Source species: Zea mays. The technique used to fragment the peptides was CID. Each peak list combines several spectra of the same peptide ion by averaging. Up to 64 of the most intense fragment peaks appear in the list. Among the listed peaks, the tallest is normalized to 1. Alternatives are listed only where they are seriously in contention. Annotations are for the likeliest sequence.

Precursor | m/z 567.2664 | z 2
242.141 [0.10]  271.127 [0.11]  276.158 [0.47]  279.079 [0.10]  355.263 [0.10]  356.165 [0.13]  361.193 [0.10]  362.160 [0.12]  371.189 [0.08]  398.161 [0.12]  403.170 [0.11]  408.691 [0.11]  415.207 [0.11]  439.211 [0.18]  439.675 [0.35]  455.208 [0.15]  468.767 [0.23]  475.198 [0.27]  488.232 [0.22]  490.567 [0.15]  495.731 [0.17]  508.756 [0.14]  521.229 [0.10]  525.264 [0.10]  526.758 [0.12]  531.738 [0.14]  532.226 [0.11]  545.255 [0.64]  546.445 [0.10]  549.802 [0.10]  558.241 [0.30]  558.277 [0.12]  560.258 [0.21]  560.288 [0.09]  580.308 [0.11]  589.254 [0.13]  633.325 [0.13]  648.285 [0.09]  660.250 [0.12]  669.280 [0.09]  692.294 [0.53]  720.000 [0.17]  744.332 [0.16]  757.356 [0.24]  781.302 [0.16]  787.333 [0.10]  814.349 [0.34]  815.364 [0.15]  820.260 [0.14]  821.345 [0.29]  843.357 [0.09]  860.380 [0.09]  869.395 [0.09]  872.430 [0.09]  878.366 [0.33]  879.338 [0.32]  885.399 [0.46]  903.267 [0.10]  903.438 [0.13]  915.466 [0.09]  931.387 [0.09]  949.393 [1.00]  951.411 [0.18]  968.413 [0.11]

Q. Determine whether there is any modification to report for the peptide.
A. Yes, this peptide has oxidation on M6.

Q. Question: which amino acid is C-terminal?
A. R = arginine.

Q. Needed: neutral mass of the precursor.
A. 1132.518 Da; that is (m/z − 1.00728) times 2.

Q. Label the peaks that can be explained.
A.
276.158,y2+
488.232,y4+
545.255,y5+
692.294,y6+
821.345,y7+
878.366,y8+
439.675,y8++
949.393,y9+
475.198,y9++
531.738,y10++
589.254,b6+
814.349,y8-CH4SO+
885.399,y9-CH4SO+
931.387,y9-H2O+
525.264,b6-CH4SO+
558.241,precursor-H2O++
242.141,internal LAG
371.189,internal LAGE
815.364,y8-CH4SO+ M+1

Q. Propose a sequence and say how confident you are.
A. ALAGEM[Oxidation]GPDTR
Estimated confidence: 99%

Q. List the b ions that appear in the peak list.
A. b6.

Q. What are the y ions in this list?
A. y2, y4, y5, y6, y7, y8, y9 and y10.

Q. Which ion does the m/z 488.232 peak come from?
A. For m/z 488.232, the assignment is y4+: the last 4 residues (PDTR), charge 1+.

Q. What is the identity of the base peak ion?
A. At m/z 949.393 the ion is y9+, which denotes the last 9 residues (AGEMGPDTR), charge 1+.